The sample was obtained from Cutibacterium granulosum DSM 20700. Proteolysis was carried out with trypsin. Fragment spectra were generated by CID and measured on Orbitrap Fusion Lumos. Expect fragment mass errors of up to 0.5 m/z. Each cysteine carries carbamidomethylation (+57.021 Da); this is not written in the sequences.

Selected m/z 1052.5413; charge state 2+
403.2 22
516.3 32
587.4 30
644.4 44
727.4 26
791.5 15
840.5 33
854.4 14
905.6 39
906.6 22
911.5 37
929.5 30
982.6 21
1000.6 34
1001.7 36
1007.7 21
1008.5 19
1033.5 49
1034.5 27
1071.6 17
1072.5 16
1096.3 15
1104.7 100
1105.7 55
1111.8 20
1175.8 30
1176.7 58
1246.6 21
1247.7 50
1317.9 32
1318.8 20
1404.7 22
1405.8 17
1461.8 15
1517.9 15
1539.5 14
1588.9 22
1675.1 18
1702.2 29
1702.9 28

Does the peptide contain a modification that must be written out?
No, nothing to report.

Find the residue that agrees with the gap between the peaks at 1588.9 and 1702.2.
The residue matching the gap of 113.3 is leucine or isoleucine (L/I), residue mass 113.1.

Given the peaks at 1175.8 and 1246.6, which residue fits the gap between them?
Here the gap is 70.8, a match for alanine (A) with its residue mass of 71.0.

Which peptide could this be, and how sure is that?
SLQEELSAAAAQNFGAILDR
Probability correct: 99%
Other candidates: none in contention

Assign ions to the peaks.
y3 403.2; y4 516.3; y6 644.4; y7 791.5; y8 905.6; y9 1033.5; y10 1104.7; y11 1175.8; y12 1246.6; y13 1317.9; y14 1404.7; y15 1517.9; b9 929.5; b10 1000.6; b11 1071.6; b16 1588.9; b17 1702.2; b8-18 840.5; b9-18 911.5; b10-18 982.6; y5 or b5 587.4; y8 iso1 906.6; y9 iso1 1034.5; y10 iso1 1105.7; y13 iso1 1318.8; y14 iso1 1405.8

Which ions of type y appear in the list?
y3, y4, y6, y7, y8, y9, y10, y11, y12, y13, y14 and y15.

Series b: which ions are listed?
b9, b10, b11, b16 and b17.

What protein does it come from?
AMP-dependent synthetase (L860_02660, A0A9X5LV91), residues 2 to 21; number of other genes with the same peptide: 1.

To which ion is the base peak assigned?
m/z 1104.7 is assigned as y10, that is, the last 10 residues (AQNFGAILDR), charge 1+.